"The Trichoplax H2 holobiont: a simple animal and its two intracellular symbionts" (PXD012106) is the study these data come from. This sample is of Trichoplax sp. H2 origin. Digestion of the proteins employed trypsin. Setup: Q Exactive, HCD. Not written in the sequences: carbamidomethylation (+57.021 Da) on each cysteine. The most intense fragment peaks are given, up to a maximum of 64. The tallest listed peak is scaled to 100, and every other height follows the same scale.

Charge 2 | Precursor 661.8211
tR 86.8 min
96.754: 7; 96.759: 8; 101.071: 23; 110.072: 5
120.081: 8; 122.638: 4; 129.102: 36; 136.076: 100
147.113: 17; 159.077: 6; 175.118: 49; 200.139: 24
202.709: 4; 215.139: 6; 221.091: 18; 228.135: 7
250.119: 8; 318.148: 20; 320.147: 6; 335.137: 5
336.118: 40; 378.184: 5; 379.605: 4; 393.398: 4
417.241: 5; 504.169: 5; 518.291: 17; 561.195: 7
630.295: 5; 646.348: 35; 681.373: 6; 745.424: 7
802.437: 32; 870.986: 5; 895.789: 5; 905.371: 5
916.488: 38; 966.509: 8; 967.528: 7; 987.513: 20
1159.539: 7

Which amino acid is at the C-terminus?
Arginine, symbol R.

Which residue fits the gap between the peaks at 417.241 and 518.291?
The step is 101.050; threonine (T) has residue mass 101.048 and matches it.

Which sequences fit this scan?
YGDANGVQTIER, probability 0.99

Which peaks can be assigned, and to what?
175.118 y1
417.241 y3
518.291 y4
646.348 y5
745.424 y6
802.437 y7
916.488 y8
987.513 y9
221.091 b2
336.118 b3
504.169 b5-17
561.195 b6-17
200.139 VQ-28 internal
215.139 TI internal
228.135 VQ internal
101.071 Imm-Q
136.076 Imm-Y

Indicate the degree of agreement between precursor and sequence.
Taking 661.8204 as the calculated m/z, the error equals +1.1 ppm.

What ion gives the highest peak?
Ion: Imm-Y. m/z: 136.076. Corresponds to the immonium ion of tyrosine.